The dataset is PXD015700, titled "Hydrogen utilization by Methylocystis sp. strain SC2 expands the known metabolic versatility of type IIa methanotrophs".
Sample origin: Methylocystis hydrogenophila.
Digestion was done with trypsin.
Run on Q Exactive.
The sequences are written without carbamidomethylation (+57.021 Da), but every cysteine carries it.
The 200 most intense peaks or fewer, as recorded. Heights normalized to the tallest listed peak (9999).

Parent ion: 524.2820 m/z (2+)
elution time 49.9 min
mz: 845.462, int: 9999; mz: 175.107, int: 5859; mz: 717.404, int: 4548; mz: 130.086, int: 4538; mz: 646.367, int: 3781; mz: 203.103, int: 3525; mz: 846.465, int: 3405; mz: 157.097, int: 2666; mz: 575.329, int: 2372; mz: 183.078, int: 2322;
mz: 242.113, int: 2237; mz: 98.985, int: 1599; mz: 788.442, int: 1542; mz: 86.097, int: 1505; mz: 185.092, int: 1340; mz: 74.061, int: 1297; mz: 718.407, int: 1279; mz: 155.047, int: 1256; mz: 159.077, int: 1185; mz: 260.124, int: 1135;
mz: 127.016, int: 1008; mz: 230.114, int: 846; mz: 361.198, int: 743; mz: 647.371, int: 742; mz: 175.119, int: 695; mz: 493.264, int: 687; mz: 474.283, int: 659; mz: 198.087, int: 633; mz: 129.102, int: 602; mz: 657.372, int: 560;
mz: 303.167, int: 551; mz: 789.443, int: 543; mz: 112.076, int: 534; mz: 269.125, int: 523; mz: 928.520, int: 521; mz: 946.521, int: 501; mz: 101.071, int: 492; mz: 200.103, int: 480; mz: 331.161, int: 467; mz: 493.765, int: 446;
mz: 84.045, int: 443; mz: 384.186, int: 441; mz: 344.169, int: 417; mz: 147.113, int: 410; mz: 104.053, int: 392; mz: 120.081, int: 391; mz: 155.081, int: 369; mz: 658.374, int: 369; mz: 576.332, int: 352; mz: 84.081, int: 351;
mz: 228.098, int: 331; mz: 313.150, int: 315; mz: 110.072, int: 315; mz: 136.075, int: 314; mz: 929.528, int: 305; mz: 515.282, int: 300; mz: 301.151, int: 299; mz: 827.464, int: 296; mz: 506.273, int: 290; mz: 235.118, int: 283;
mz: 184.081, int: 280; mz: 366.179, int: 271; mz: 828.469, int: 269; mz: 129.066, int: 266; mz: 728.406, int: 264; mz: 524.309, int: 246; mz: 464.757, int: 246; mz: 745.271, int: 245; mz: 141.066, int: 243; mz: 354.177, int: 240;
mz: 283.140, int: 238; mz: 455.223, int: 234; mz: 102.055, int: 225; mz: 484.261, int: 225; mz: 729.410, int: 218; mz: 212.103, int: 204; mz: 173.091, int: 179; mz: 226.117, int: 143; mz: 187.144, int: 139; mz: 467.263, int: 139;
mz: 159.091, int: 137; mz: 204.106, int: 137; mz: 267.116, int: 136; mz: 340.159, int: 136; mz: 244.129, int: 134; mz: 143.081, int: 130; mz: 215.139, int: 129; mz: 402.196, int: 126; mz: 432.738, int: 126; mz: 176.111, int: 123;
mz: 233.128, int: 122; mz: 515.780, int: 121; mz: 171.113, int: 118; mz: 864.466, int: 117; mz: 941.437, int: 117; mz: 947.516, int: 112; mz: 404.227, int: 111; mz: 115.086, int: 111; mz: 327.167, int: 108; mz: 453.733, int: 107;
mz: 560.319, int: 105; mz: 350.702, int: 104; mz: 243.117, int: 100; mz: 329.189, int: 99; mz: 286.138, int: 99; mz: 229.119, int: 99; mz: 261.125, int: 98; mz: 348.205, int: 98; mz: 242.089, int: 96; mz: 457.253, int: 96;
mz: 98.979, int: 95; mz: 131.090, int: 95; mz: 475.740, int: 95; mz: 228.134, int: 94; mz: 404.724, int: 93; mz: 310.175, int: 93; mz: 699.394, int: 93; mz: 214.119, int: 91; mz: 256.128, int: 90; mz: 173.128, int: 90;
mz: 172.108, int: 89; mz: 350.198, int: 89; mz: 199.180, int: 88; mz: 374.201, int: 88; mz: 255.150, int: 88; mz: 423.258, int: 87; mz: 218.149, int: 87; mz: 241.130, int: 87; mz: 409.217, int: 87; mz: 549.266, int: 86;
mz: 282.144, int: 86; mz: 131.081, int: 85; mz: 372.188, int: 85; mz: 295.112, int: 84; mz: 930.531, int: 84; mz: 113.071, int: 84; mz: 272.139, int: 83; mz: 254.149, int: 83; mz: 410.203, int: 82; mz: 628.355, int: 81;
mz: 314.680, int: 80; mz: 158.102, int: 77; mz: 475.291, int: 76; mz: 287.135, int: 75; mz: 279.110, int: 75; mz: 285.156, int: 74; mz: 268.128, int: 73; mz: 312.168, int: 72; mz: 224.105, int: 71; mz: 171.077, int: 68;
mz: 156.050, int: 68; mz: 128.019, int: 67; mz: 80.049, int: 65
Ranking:
1. TTGAAATLWR: 0.99
Modifications: none
Chemical formula: C46H74N14O14
Theoretical neutral mass: 1046.5509 Da
Mass error: -1.4 ppm
Explained intensity: 65%
Bonds covered: 8 of 9
From protein: DNA-binding transcriptional regulator NtrC (ntrC, A0A3G8M5N9)
Protein positions: 32-41
Order taken from the database: none
Peak assignments: 74.061: a1 | 86.097: Imm-L/I | 101.071: int(GA-CO) | 115.086: int(AA-CO) | 129.066: int(GA) | 131.081: int(TG-CO) | 141.066: int(TG-H2O) | 143.081: int(AA) | 155.081: int(AT-H2O) | 159.077: int(TG) | 159.091: Imm-W | 173.091: int(AT) | 175.107: a2 | 175.119: y1 | 176.111: a2 iso1 | 185.092: b2-H2O | 187.144: int(TL-CO) | 200.103: int(GAA) | 203.103: b2 | 204.106: b2 iso1 | 212.103: int(TGA-H2O) | 214.119: int(AAA) | 215.139: int(TL) | 226.117: int(AAT-H2O) | 230.114: int(TGA) | 242.113: b3-H2O | 243.117: b3-H2O iso1 | 244.129: int(AAT) | 260.124: b3 | 261.125: b3 iso1 | 301.151: int(TGAA) | 303.167: a4 | 313.150: b4-H2O | 314.680: y5-H2O++ | 331.161: b4 | 344.169: y2-NH3 | 350.198: y6-H2O++ | 361.198: y2 | 374.201: a5 | 384.186: b5-H2O | 402.196: b5 | 455.223: b6-H2O | 457.253: y3-NH3 | 464.757: y9-H2O++ | 474.283: y3 | 475.291: y3 iso1 | 515.282: p-H2O++ | 515.780: p-H2O++ iso1 | 575.329: y4 | 576.332: y4 iso1 | 628.355: y5-H2O | 646.367: y5 | 647.371: y5 iso1 | 699.394: y6-H2O | 717.404: y6 | 718.407: y6 iso1 | 788.442: y7 | 789.443: y7 iso1 | 845.462: y8 | 846.465: y8 iso1